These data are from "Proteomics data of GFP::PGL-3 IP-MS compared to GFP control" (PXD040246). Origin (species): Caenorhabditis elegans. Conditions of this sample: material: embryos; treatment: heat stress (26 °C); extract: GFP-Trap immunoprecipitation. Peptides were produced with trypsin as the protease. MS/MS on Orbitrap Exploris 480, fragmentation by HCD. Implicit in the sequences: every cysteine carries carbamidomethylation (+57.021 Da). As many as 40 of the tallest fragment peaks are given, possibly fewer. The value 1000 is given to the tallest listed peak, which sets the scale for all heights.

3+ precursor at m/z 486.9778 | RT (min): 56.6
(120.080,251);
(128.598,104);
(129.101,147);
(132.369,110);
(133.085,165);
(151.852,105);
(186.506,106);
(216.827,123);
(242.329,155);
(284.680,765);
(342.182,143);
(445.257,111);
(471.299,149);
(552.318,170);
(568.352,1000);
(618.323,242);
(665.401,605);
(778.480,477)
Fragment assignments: y4 (471.299), y5 +P (568.352), y5(2+) (284.680), b3 +PPF (342.182), b5 +PI (552.318), b6 +L (665.401), b7 +L (778.480), imm F (120.080)
Best candidate: PPFPILLLPAKPR (firm, 99%)
Chemical formula: C73H119N17O14; Precursor mass error: -0.5 ppm; Matched intensity: 72%; Backbone bonds with an ion: 6 of 12; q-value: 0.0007; Observed mass: 1457.912 Da; Order taken from the database: P1-F3, P4-I5, A10-R13